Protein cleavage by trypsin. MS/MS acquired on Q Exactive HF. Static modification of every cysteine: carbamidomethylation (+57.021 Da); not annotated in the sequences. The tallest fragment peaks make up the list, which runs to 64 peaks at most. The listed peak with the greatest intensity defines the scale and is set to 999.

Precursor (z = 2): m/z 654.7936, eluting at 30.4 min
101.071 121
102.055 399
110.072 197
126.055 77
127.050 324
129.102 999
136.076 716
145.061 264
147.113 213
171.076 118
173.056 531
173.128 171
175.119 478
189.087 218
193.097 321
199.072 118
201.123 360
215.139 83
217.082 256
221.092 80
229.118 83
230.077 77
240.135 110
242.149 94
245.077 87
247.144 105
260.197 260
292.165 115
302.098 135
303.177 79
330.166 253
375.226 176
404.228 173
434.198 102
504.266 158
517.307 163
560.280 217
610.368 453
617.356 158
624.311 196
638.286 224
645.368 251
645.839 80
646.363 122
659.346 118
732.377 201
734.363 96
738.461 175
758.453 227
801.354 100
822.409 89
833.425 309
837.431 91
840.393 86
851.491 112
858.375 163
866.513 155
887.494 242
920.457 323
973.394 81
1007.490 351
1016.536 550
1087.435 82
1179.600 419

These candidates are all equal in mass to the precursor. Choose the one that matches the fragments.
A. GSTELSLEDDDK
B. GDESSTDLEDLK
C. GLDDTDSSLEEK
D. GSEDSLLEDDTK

B fits best.

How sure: 99%
Annotation:
m/z 102.055: imm E
m/z 129.102: y1-18
m/z 145.061: a2
m/z 147.113: y1
m/z 173.056: b2
m/z 260.197: y2
m/z 302.098: b3
m/z 330.166: int TDL
m/z 375.226: y3
m/z 504.266: y4
m/z 617.356: y5
m/z 732.377: y6
m/z 833.425: y7
m/z 920.457: y8
m/z 1007.490: y9